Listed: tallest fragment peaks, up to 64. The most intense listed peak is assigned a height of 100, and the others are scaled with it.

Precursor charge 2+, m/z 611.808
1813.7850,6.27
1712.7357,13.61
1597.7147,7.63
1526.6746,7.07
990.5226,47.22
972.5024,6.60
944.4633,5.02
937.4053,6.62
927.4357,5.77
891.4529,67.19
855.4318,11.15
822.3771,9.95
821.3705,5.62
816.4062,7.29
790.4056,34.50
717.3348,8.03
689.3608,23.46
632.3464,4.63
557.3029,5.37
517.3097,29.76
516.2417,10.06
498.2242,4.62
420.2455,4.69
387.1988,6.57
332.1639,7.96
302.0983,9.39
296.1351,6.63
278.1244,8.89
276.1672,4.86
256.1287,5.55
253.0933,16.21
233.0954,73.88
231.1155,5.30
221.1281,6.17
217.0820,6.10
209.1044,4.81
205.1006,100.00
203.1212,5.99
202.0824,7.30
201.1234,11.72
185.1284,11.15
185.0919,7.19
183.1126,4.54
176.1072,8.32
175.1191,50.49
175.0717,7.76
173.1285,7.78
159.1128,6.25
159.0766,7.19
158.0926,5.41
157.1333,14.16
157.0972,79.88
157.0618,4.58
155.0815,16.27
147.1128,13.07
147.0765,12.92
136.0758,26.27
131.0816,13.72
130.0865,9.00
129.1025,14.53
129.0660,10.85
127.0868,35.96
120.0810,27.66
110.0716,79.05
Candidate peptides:
#1 TMVTTGDQLTR, secure, 99%
Modifications: none
Chemical formula: C49H87N15O19S
Backbone bonds with an ion: 7 of 10
Ion assignments: 131.0816 int. TG-28 | 158.0926 y1-17 | 159.0766 int. TG | 173.1285 int. VT-28 | 175.1191 y1 | 183.1126 int. VT-18 | 201.1234 int. VT | 203.1212 int. MV-28 | 205.1006 a2 | 231.1155 int. MV | 233.0954 b2 | 276.1672 y2 | 332.1639 b3 | 517.3097 y4 | 689.3608 y6 | 790.4056 y7 | 891.4529 y8 | 990.5226 y9

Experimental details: The study's record names Spodoptera frugiperda and Trichoplusia ni. The sample: strain: Sf21; material: cells; extract: tryptic peptides, high pH reversed-phase prefractionated; method: MaxQuant Andromeda peak list, HCD FTMS. Digestion of the proteins employed trypsin. These are deconvoluted peaks, so an ion of higher charge, the precursor included, can appear at its 1+ m/z.